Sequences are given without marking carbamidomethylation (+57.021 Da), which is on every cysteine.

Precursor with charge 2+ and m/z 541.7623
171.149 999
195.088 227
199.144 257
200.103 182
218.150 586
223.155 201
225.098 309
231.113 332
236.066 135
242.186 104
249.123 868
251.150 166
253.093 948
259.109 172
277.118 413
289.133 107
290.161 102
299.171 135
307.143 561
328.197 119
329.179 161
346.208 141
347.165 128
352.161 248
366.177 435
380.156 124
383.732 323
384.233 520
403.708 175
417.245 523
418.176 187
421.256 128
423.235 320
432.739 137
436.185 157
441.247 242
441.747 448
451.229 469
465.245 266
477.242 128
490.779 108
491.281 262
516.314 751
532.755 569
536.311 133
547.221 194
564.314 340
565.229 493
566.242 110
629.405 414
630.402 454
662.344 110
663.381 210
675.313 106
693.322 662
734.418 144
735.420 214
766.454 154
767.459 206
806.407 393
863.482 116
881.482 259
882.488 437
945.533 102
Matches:
1. EFIKEECK [99%]
Mods: only the fixed ones
Molecular formula: C47H75N11O16S
Bond coverage: 6 of 7
Source protein: Small ribosomal subunit protein uS3 (rpsC, Q5LW56)
Protein's organism: Ruegeria pomeroyi
Observed mass: 1081.510 Da
Stretches of unproven order: C7-K8
Fragment matches: {"249.12": "a2", "259.11": "b2-H2O", "277.12": "b2", "289.13": "y2-H2O", "307.14": "y2", "347.17": "y5²⁺", "403.71": "y6²⁺", "418.18": "y3-H2O", "436.19": "y3", "477.24": "y7²⁺", "532.76": "parent-H2O²⁺", "547.22": "y4-H2O", "565.23": "y4", "675.31": "y5-H2O", "693.32": "y5", "806.41": "y6"}
Probable second peptide in the scan: VVDHIVAQAK (2+, m/z 540.31): b2 199.14, y2 218.15, y3 346.21, y4 417.25, b4 451.23, y5 516.31, b5 564.31, b6 663.38, b7 734.42, y7 766.45, y8 881.48

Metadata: Species listed for the study: Alteromonas macleodii and Ruegeria pomeroyi DSS-3. Experimental condition: strain: DSS-3; material: cells; medium: acetate. The digestion used trypsin. Mass spectrometer: Orbitrap Fusion.